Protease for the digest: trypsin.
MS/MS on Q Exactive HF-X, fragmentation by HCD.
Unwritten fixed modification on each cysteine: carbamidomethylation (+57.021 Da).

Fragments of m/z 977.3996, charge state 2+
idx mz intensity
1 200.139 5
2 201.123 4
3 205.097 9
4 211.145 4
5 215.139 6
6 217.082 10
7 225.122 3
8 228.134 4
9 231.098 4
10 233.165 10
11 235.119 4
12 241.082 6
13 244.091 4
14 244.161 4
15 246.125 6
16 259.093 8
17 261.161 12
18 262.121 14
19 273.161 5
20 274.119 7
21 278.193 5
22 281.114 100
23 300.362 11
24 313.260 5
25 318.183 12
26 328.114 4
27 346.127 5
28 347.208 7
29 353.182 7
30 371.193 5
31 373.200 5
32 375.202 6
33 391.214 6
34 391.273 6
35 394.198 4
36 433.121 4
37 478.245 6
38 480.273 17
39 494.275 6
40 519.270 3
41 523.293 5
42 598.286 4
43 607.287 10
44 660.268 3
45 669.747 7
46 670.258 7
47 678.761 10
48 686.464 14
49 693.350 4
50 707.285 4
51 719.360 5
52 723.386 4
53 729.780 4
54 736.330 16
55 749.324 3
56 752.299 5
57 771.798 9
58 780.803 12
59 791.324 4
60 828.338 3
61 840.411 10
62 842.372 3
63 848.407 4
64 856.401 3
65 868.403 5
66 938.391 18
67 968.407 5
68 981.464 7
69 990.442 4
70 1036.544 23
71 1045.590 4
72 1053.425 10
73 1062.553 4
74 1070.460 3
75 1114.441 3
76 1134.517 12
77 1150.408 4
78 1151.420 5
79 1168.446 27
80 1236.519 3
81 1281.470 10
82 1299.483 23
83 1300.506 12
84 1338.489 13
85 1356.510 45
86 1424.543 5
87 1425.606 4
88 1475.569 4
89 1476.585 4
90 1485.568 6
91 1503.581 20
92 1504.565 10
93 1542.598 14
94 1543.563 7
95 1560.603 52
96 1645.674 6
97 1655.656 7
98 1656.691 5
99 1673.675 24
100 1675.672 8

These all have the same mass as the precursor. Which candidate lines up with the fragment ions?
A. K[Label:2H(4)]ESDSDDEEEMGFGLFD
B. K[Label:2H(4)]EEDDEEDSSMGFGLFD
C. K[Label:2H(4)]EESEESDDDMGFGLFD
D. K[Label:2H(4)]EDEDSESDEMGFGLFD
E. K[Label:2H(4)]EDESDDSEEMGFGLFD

It's C: K[Label:2H(4)]EESEESDDDMGFGLFD. Looking at matched b and y ions, we get 12 for A, 13 for B, 18 for C, 12 for D and 12 for E.

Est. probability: 0.99
Annotated peaks:
y2: 281.11
b14: 1560.60
b12: 1356.51
b10: 1168.45
b15: 1673.68
b11: 1299.48
b13: 1503.58
b8: 938.39
b6: 736.33
internal GFG: 262.12
b14-H2O: 1542.60
b12-H2O: 1338.49
internal FGL: 318.18
b14²⁺: 780.80
internal LF: 261.16
b9: 1053.43
internal ES: 217.08
internal LF-CO: 233.17
b12²⁺: 678.76
b11-H2O: 1281.47
b5: 607.29
internal GF: 205.10
b14-H2O²⁺: 771.80
internal EE: 259.09
b14-NH3: 1543.56
b12-H2O²⁺: 669.75
b15-H2O: 1655.66
b4: 478.25
internal EE-H2O: 241.08
internal GFGL: 375.20
b13-H2O: 1485.57
b3: 391.21
b13²⁺: 752.30
b10-NH3: 1151.42
parent-H2O²⁺: 968.41
b3-H2O: 373.20
internal EES: 346.13
internal EE-CO: 231.10
b2-H2O: 244.16
internal SDDD: 433.12
y3: 394.20
y5: 598.29
internal EES-H2O: 328.11
b15-H2O²⁺: 828.34